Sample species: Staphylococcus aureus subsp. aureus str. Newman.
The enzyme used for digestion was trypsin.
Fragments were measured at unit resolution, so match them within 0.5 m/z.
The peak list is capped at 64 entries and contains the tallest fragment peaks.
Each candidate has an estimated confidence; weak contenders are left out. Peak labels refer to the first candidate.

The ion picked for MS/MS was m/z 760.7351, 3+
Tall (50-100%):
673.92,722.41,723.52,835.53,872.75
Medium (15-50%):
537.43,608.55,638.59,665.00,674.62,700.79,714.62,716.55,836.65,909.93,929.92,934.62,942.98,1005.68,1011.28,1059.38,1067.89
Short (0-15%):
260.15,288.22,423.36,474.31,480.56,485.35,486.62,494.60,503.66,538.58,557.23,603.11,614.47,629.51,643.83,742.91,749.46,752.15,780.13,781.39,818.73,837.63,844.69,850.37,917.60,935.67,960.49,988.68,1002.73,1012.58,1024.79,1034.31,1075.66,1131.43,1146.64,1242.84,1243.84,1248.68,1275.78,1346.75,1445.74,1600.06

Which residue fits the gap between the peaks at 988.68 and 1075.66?
The two peaks differ by 86.98; this matches serine (S), residue mass 87.03.

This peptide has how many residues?
22 residues long.

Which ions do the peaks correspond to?
423.36	y3
503.66	y9^2
537.43	y4
603.11	b12^2
608.55	y5
614.47	b7-H2O
629.51	b13-H2O^2
638.59	b13^2
673.92	b14^2
714.62	b15-H2O^2
722.41	y6
752.15	y14-H2O^2
780.13	b16^2
835.53	y7
836.65	y7+i
872.75	b18^2
909.93	y17^2
917.60	y8-NH3
929.92	b19^2
934.62	y8
935.67	y8+i
960.49	y18^2
988.68	b10
1005.68	y9
1011.28	b20^2
1024.79	y20^2
1067.89	b21^2
1075.66	b11
1346.75	b14
1445.74	b15

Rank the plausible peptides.
TMGATGLKEVSEAAVLNANYIK
P(correct): 99%

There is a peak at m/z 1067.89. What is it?
At m/z 1067.89: b21^2, corresponding to the first 21 residues (TMGATGLKEVSEAAVLNANYI), charge 2+.